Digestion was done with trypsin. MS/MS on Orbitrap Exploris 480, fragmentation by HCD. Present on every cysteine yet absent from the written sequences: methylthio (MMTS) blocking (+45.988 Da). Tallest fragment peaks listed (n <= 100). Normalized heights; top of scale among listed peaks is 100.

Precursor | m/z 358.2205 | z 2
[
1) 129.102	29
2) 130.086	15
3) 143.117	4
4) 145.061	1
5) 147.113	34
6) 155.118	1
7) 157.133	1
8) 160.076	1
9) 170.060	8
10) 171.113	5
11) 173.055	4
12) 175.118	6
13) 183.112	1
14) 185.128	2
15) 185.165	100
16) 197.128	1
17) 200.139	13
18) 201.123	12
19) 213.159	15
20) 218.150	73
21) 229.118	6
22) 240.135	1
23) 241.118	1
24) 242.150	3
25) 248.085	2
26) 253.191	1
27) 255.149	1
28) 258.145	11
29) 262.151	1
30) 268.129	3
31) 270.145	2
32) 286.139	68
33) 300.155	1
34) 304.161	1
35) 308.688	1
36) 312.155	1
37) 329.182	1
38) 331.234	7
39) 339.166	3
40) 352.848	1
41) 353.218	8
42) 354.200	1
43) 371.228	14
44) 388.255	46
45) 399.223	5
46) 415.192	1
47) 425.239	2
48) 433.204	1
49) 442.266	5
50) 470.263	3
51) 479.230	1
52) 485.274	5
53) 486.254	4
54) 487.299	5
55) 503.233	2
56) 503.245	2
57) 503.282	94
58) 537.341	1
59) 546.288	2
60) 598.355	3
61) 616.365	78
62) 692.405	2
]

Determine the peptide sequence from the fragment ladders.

The precursor ion (m/z 358.2205, charge 2+) has a neutral mass of 714.426 Da.

y-ion ladder, read starting at the C-terminus, from H2O plus a proton (19.018):
y1 147.113: +128.095 = K
y2 218.150: +71.037 = A
y3 331.234: +113.084 = L/I
y4 388.255: +57.021 = G
y5 503.282: +115.027 = D
y6 616.365: +113.083 = L/I
MH+ - last y ion: 99.07 = V

The assignment is VLDGLAK, and calculation gives its mass as 714.428 Da. Caveat: nothing in these steps tells L from I.

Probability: 99%
Fragment matches: 147.113 y1 | 218.150 y2 | 331.234 y3 | 388.255 y4 | 503.282 y5 | 616.365 y6 | 308.688 y6++ | 213.159 b2 | 129.102 y1-H2O | 130.086 y1-NH3 | 200.139 y2-H2O | 201.123 y2-NH3 | 371.228 y4-NH3 | 485.274 y5-H2O | 486.254 y5-NH3 | 598.355 y6-H2O | 185.165 a2 | 143.117 int. GL-CO | 145.061 int. DG-CO | 157.133 int. LA-CO | 171.113 int. GL | 173.055 int. DG | 185.128 int. LA | 229.118 int. LD | 242.150 int. GLA | 286.139 int. LDG | 399.223 int. LDGL